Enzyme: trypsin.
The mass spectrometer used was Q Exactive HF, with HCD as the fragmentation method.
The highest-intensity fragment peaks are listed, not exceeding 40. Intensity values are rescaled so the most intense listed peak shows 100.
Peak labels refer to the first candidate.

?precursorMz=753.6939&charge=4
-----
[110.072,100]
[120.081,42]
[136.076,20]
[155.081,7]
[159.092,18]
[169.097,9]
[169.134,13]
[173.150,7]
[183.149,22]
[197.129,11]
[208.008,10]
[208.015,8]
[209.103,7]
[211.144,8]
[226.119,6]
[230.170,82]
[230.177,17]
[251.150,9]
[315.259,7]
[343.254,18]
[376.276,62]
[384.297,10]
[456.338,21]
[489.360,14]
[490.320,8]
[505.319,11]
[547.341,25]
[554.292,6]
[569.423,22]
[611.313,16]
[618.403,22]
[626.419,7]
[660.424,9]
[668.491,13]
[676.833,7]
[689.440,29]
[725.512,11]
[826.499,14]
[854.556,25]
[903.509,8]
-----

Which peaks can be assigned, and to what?
376.276	y1 +K[+229.1629]
505.319	y2 +E
618.403	y3 +L
689.440	y4 +A
826.499	y5 +H
343.254	b1 +[+229.1629]-I
456.338	b2 +L
569.423	b3 +I
668.491	b4 +V
725.512	b5 +G
854.556	b6 +E
903.509	b16(2+)
315.259	a1
155.081	int(PG)
169.097	int(AP)
209.103	int(HA)
251.150	int(HL)
110.072	imm H
120.081	imm F
230.170	tag ion

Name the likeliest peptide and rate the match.
[+229.1629]-ILIVGEPGFGQGSHLAPAVIHALEK[+229.1629]
Confidence in the match: 99%